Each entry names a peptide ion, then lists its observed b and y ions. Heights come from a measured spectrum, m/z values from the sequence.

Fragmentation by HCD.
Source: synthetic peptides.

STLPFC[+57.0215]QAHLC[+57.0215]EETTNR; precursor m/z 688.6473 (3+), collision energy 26
189.087[4] b2
679.810[1] y11++
759.825[8] y12++
833.359[9] y13++
881.885[100] y14++
909.373[2] y7
938.427[9] y15++
1022.457[2] y8
1159.516[1] y9

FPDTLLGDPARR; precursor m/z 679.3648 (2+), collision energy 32
175.119[33] y1
360.155[6] b3
461.203[6] b4
499.310[100] y4
499.791[47] y9++
557.304[14] y10++
574.287[8] b5
605.831[19] y11++
671.358[17] y6
687.371[8] b6
784.442[6] y7
859.420[36] b8
1183.611[6] b11

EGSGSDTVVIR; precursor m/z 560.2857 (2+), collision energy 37
175.119[58] y1
187.071[14] b2
274.103[5] b3
288.203[37] y2
387.271[78] y3
486.340[49] y4
587.388[100] y5
702.414[80] y6
789.446[52] y7
846.468[53] y8
933.500[24] y9
990.521[12] y10

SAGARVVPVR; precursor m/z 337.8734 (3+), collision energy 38
159.076[18] b2
175.119[100] y1
186.124[6] y3++
216.098[1] b3
222.122[3] b5++
274.187[8] y2
363.243[2] y6++
371.240[69] y3
398.761[3] y7++
427.272[42] y8++
443.236[12] b5
462.791[13] y9++
470.309[35] y4
542.305[2] b6
569.377[36] y5

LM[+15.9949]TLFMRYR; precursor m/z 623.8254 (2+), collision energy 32
175.119[100] y1
261.127[29] b2
338.182[31] y2
362.174[19] b3
443.242[34] y6++
493.766[52] y7++
567.283[16] y8++
625.324[17] y4
772.392[36] y5
885.476[15] y6
986.524[40] y7

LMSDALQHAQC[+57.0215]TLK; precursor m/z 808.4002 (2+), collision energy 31
147.113[27] y1
245.132[30] b2
260.197[16] y2
332.164[3] b3
361.245[12] y3
429.219[3] y7++
447.191[11] b4
484.237[7] b9++
518.228[23] b5
521.275[25] y4
548.266[3] b10++
549.790[7] y9++
585.308[25] y10++
631.312[12] b6
642.822[11] y11++
649.334[24] y5
686.338[60] y12++
720.371[56] y6
751.858[34] y13++
759.371[6] b7
857.430[100] y7
896.429[16] b8
967.467[29] b9
985.488[42] y8
1095.525[14] b10
1098.572[29] y9
1169.609[15] y10
1255.556[4] b11
1284.636[10] y11
1356.604[7] b12
1371.669[36] y12
1469.688[3] b13

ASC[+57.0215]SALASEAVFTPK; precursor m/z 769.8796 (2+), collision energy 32
147.113[14] y1
159.076[13] b2
244.166[56] y2
319.107[38] b3
345.213[53] y3
406.139[11] b4
477.176[22] b5
492.282[21] y4
590.260[10] b6
591.350[11] y5
662.387[16] y6
791.430[15] y7
878.462[74] y8
949.499[100] y9
1062.583[71] y10
1133.620[28] y11
1220.652[26] y12

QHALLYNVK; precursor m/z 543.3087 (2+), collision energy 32
147.113[50] y1
246.181[28] y2
266.125[19] b2
337.162[13] b3
360.224[32] y3
450.246[3] b4
479.279[29] y8++
523.287[56] y4
563.330[6] b5
636.372[51] y5
726.393[6] b6
749.456[53] y6
820.493[100] y7
840.436[5] b7
957.552[4] y8

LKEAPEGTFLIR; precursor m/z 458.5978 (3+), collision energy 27
175.119[16] y1
201.147[3] y3++
221.637[1] b4++
242.186[13] b2
270.163[8] b5++
274.681[22] y4++
288.203[46] y2
325.205[5] y5++
334.684[9] b6++
363.195[3] b7++
371.229[5] b3
401.287[96] y3
413.719[6] b8++
442.266[23] b4
466.764[16] y8++
539.319[6] b5
548.355[100] y4
600.337[3] b11++
630.851[7] y11++
649.403[19] y5
668.361[11] b6
706.425[53] y6
725.383[15] b7
826.430[11] b8
835.467[8] y7
932.520[2] y8
973.499[5] b9

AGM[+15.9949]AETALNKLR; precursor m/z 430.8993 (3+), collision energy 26
129.066[13] b2
175.119[7] y1
265.674[4] y4++
276.101[12] b3
288.203[7] y2
322.216[6] y5++
347.138[2] b4
357.735[5] y6++
408.259[20] y7++
416.298[7] y3
472.780[24] y8++
476.181[1] b5
508.298[100] y9++
530.341[23] y4
577.229[2] b6
581.816[42] y10++
610.327[55] y11++
643.425[13] y5
648.266[2] b7
714.462[11] y6
815.510[16] y7
944.552[5] y8
1015.589[5] y9

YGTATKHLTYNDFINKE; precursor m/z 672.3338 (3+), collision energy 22
148.060[100] y1
221.092[35] b2
276.155[35] y2
322.140[20] b3
380.193[10] b7++
390.198[30] y3
436.735[40] b8++
487.259[55] b9++
503.282[20] y4
568.790[45] b10++
572.269[10] y9++
625.812[40] b11++
628.812[15] y10++
650.351[55] y5
683.325[65] b12++
697.341[10] y11++
756.859[45] b13++
759.378[10] b7
761.388[10] y12++
765.378[20] y6
811.912[30] y13++
813.402[55] b14++
847.431[45] y14++
870.423[45] b15++
879.421[35] y7
897.955[35] y15++
926.465[60] y16++
934.471[25] b16++
973.510[10] b9
1042.484[30] y8
1143.532[25] y9

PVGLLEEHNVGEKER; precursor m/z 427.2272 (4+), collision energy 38
175.119[62] y1
197.128[25] b2
216.632[2] y3++
254.150[56] b3
304.162[34] y2
309.664[4] y5++
323.502[4] y8+++
359.198[4] y6++
367.234[24] b4
416.220[7] y7++
432.257[46] y3
438.235[3] b8++
480.318[4] b5
484.749[48] y8++
495.256[5] b9++
549.270[9] y9++
561.299[14] y4
609.361[1] b6
613.792[12] y10++
618.321[100] y5
670.334[15] y11++
717.389[53] y6
738.403[2] b7
755.386[4] y13++
831.432[83] y7
968.491[21] y8
1097.533[10] y9
1226.576[7] y10